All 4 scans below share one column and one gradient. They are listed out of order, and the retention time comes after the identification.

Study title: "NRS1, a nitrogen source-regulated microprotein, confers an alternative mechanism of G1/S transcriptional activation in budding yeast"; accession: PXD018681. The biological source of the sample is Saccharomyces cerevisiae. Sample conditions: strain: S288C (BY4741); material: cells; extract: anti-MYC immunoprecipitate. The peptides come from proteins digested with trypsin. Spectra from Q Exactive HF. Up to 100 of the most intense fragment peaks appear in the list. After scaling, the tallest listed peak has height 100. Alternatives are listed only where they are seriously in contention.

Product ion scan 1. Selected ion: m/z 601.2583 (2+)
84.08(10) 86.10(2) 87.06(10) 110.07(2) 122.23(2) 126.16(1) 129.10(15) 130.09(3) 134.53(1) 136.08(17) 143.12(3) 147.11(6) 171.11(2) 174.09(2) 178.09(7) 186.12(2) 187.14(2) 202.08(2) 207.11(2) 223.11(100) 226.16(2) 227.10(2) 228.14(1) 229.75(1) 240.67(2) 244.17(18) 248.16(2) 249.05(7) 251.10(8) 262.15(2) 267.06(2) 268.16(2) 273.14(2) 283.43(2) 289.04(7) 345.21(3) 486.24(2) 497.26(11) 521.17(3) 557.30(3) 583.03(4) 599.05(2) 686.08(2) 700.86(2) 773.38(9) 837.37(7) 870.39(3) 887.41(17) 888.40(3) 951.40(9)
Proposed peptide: SYNSEM[Oxidation]ETPK
Chance of being right: 0.99
Peak assignments: 147.11 is y1 | 244.17 is y2 | 345.21 is y3 | 837.37 is y7 | 951.40 is y8 | 251.10 is b2 | 129.10 is y1-H2O | 130.09 is y1-NH3 | 226.16 is y2-H2O | 557.30 is y5-CH4SO | 887.41 is y8-CH4SO | 223.11 is a2 | 174.09 is int NS-CO | 202.08 is int NS | 84.08 is immonium K-NH3 | 87.06 is immonium N | 136.08 is immonium Y
Elution time: 17.1 minutes

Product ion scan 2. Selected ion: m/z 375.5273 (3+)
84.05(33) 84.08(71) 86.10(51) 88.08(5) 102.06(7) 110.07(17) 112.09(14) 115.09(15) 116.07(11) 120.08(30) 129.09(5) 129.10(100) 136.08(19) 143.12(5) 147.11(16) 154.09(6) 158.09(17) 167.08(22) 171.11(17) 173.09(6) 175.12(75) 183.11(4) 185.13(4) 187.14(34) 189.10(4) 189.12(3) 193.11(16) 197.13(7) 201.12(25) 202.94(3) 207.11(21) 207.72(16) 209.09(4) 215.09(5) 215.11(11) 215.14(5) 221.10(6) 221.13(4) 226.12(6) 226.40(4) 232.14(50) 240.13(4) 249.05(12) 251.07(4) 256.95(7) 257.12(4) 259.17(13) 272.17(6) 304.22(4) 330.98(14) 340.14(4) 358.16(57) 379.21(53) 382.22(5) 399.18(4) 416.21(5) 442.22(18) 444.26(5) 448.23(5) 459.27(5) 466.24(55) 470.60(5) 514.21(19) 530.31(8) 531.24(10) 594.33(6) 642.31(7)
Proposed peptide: QMRDKSFGR
Chance of being right: 0.99
Peak assignments: 175.12 is y1 | 232.14 is y2 | 379.21 is y3 | 466.24 is y4 | 594.33 is y5 | 416.21 is b3 | 531.24 is b4 | 158.09 is y1-NH3 | 215.11 is y2-NH3 | 448.23 is y4-H2O | 399.18 is b3-NH3 | 514.21 is b4-NH3 | 257.12 is b4-H2O++ | 642.31 is b5-NH3 | 84.05 is immonium Q-NH3 | 84.08 is immonium K-NH3 | 112.09 is immonium R-NH3 | 120.08 is immonium F
Elution time: 17.4 minutes

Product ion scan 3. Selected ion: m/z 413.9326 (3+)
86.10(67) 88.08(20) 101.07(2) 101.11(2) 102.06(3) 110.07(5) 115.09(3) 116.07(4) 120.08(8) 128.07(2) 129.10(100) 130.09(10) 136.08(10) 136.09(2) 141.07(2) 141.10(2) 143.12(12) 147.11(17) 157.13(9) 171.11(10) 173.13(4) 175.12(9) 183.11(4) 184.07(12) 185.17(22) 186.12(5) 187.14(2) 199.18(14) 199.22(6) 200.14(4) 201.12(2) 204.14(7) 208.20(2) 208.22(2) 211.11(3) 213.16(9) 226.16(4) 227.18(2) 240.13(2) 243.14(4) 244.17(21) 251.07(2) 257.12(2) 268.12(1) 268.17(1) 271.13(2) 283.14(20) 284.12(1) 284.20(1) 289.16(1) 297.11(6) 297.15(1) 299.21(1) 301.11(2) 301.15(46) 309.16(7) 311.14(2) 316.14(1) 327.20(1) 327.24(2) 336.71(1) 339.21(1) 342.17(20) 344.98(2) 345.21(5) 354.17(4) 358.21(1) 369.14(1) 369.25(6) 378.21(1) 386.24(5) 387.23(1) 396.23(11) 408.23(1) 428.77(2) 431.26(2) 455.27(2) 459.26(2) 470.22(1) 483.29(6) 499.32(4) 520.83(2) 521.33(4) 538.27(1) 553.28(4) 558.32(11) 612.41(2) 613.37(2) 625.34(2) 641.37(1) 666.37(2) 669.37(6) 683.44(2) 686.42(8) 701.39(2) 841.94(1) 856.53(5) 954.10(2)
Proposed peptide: AKALGIKVTNPK
Chance of being right: 0.99
Peak assignments: 147.11 is y1 | 244.17 is y2 | 358.21 is y3 | 459.26 is y4 | 558.32 is y5 | 686.42 is y6 | 856.53 is y8 | 428.77 is y8++ | 520.83 is y10++ | 200.14 is b2 | 129.10 is y1-H2O | 130.09 is y1-NH3 | 226.16 is y2-H2O | 183.11 is b2-NH3 | 284.20 is int LGI | 299.21 is int GIK | 86.10 is immonium L/I | 101.11 is immonium K
Elution time: 23.7 minutes

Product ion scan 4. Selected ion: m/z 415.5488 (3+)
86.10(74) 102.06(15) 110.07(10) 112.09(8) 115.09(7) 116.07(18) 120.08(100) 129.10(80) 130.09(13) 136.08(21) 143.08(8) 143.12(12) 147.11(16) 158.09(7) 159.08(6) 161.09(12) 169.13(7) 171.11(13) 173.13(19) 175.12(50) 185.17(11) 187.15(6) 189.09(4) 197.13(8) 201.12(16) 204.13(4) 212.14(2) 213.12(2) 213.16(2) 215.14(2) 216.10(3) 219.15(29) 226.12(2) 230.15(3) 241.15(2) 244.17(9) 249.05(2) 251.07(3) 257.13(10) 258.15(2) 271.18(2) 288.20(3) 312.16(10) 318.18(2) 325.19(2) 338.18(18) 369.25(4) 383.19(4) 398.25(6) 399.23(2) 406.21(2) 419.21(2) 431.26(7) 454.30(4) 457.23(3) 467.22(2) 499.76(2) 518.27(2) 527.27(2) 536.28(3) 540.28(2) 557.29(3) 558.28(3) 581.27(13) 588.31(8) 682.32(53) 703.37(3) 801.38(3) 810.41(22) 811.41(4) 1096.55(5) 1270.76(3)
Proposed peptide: FVSTKTNEYR
Chance of being right: 0.99
Peak assignments: 175.12 is y1 | 338.18 is y2 | 467.22 is y3 | 581.27 is y4 | 682.32 is y5 | 810.41 is y6 | 158.09 is y1-NH3 | 540.28 is y9-H2O++ | 219.15 is a2 | 102.06 is immonium E | 112.09 is immonium R-NH3 | 120.08 is immonium F | 136.08 is immonium Y
Elution time: 20.5 minutes